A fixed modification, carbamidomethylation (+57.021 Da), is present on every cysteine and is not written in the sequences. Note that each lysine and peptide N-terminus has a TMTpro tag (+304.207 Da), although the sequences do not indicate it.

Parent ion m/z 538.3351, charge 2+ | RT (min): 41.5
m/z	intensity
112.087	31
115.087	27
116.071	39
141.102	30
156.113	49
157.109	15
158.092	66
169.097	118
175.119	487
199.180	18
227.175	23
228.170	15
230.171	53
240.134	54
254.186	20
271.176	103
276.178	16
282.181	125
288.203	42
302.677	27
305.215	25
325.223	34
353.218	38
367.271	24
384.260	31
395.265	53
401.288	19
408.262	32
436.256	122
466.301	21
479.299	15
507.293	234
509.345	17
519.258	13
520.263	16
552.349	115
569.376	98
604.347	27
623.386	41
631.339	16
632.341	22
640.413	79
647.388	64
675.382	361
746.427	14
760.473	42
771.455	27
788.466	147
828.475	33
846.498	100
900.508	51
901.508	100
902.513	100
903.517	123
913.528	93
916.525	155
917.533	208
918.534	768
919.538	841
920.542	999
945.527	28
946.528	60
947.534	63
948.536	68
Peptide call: MAPAILR
Estimated confidence: 55%
Other candidates: MAAPILR, probability 20%; something else, probability 25%
Measured neutral mass: 1074.656 Da
Labelled peaks, assuming the first: 112.087 is immonium R-NH3, 157.109 is y1-H2O, 158.092 is y1-NH3, 175.119 is y1, 240.134 is int(APA), 271.176 is y2-NH3, 282.181 is int(PAI), 288.203 is y2, 305.215 is intact tag, 353.218 is int(APAI), 384.260 is y3-NH3, 395.265 is int(PAIL), 401.288 is y3, 408.262 is a1, 436.256 is b1, 479.299 is a2, 507.293 is b2, 552.349 is y5-NH3, 569.376 is y5, 604.347 is b3, 623.386 is y6-NH3, 640.413 is y6, 647.388 is a4, 675.382 is b4, 760.473 is a5, 788.466 is b5

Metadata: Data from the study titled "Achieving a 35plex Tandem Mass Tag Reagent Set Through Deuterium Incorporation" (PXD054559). Sample: Homo sapiens. Recorded for this sample: material: cells. Digested with trypsin. Fragmentation type: HCD.